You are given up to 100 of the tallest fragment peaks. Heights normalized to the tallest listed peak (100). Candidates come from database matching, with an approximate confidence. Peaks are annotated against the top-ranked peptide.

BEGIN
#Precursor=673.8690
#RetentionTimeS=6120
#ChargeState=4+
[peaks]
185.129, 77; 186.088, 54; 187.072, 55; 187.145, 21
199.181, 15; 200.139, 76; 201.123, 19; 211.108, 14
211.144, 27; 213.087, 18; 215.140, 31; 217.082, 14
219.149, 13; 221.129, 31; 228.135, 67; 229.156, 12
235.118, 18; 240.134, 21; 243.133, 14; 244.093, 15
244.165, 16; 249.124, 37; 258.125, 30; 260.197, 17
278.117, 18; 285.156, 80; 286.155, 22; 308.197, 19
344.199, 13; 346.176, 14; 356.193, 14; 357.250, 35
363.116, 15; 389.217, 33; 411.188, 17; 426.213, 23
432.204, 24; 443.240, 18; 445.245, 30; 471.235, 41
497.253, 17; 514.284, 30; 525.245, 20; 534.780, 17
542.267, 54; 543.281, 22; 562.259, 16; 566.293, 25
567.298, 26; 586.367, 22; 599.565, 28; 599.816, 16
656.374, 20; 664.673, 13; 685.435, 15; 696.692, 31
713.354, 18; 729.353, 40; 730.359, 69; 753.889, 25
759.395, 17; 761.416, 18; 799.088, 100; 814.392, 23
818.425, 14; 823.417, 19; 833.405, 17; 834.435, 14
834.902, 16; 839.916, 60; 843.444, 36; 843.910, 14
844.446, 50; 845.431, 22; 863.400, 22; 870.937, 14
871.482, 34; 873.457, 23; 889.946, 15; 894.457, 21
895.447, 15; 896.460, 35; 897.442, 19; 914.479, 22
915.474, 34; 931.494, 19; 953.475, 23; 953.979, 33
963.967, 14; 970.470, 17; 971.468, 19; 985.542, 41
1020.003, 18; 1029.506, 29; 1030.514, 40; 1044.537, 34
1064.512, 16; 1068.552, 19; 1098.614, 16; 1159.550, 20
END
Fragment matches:
260.197,y2 +LK
357.250,y3 +P
931.494,y8
1068.552,y9 +H
534.780,y9(2+)
814.392,y14(2+)
870.937,y15(2+) +I
1044.537,y18(2+) +PHI
696.692,y18(3+)
799.088,y21(3+) +PPI
599.565,y21(4+)
185.129,b2 +AI
599.816,y21(4+) isotope
Sequence: AILPPIPHIITSNQEHDSVC[Carbamidomethyl]LPLK, probability 90%
Mods: carbamidomethylation on C20
Chemical formula: C121H198N32O35S
Calculated mass: 2691.4418 Da
Explained intensity: 16%
Source protein: Selenocysteine lyase (NEMVEDRAFT_v1g139992, A7T075)
Taxon: Nematostella vectensis

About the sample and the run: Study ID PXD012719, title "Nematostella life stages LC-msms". The sample was taken from Nematostella vectensis. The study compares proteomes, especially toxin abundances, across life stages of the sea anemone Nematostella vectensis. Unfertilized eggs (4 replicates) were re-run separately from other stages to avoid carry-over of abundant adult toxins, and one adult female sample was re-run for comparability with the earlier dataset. Protein digestion was performed with trypsin. The instrument was Q Exactive, and the fragmentation method was HCD.